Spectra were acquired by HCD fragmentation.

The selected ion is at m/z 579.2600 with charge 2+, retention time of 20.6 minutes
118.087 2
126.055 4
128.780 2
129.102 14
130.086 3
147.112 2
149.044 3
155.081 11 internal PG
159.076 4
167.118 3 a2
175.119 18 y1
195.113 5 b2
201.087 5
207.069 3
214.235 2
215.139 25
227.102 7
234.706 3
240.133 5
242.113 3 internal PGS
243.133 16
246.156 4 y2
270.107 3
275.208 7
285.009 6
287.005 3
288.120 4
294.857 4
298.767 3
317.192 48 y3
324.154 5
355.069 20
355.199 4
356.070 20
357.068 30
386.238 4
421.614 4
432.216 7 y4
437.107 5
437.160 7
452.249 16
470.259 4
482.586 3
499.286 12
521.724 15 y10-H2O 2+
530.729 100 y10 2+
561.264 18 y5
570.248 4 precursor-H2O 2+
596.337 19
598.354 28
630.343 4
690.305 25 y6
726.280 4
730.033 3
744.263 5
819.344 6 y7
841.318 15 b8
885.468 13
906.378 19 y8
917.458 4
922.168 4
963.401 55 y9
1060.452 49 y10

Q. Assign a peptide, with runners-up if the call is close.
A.
#1 PPGSEEEDAAR	90%

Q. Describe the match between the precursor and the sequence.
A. A theoretical m/z of 579.2571 puts the error at +5.0 ppm.

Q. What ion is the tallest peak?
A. The ion y10 2+ gives the peak at m/z 530.729; it corresponds to the last 10 residues (PGSEEEDAAR), charge 2+.

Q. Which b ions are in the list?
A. b2 and b8.